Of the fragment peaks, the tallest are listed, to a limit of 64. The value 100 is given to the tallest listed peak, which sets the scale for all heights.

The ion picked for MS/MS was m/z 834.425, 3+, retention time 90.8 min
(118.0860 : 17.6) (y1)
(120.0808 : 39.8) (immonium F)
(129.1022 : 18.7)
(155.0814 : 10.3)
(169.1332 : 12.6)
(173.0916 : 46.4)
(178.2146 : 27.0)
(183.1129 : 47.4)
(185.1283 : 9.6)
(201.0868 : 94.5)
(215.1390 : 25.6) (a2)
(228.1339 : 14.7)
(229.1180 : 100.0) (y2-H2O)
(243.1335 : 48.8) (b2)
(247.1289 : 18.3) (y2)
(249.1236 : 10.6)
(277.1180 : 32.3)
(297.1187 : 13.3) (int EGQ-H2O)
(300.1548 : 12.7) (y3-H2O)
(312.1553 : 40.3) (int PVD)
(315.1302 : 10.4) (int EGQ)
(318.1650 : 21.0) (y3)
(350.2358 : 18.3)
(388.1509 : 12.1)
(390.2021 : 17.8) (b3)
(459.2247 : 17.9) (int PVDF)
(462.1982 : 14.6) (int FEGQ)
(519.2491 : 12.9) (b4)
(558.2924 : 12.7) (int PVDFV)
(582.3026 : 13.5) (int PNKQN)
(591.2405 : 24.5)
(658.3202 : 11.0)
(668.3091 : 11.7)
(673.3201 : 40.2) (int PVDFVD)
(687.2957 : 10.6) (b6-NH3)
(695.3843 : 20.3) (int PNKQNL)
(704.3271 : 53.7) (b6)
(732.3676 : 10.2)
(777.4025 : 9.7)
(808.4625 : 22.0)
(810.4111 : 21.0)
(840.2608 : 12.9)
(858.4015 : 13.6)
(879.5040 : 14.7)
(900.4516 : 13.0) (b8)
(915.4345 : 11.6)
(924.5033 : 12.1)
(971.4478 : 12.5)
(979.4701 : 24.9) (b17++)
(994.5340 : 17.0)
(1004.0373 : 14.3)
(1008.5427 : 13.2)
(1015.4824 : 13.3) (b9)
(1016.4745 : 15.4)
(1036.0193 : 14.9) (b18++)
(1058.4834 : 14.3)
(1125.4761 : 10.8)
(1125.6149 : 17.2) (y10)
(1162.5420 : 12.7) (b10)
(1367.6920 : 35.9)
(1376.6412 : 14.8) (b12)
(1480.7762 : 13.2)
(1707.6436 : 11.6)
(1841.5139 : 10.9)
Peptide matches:
1. IEFEGQPVDFVDPNKQNLIAEV (prob. 99%)
Monoisotopic mass: 2500.2486 Da; Intensity explained: 49%; Bond coverage: 13 of 21; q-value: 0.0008; Protein: Carbamoyl-phosphate synthase [ammonia], mitochondrial (CPS1, P31327); Residues: 183-204

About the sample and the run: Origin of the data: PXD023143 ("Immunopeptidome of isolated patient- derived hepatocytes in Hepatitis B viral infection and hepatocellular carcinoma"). The sample was sourced from Homo sapiens. The sample: extract: HLA-I bound peptides (immunoprecipitation). The peptides were not produced by a protease digestion step. Spectra were acquired by HCD fragmentation; the instrument was Orbitrap Fusion Lumos.